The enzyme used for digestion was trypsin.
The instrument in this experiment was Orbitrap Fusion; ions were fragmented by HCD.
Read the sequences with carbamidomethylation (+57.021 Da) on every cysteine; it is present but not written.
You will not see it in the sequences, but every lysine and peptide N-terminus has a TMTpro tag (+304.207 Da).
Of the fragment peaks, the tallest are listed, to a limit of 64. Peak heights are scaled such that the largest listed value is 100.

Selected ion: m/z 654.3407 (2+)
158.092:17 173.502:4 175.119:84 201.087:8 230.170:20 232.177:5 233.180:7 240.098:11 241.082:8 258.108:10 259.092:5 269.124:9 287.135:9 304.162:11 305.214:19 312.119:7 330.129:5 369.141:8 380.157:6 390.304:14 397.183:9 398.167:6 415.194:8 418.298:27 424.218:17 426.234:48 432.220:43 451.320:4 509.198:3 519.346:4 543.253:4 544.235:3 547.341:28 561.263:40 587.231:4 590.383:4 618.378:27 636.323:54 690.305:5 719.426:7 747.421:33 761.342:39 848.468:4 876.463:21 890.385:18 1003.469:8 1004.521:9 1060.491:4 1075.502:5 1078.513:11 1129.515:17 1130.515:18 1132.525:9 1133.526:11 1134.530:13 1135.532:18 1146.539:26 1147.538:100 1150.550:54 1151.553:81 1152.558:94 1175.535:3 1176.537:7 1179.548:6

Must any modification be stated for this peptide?
No, there is none to report.

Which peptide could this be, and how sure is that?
{"LEAEEQER": "99%"}

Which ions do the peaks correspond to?
175.12 → y1
432.22 → y3
561.26 → y4
761.34 → y6
747.42 → b4
547.34 → b2
618.38 → b3
418.30 → b1
876.46 → b5
305.21 → cleaved tag
890.39 → y7
158.09 → y1-NH3
390.30 → a1
304.16 → y2
287.14 → y2-NH3
1004.52 → b6
415.19 → y3-NH3
312.12 → EAE-H2O internal
719.43 → a4
330.13 → EAE internal
690.31 → y5
848.47 → a5
590.38 → a3
543.25 → y4-H2O
519.35 → a2
544.24 → y4-NH3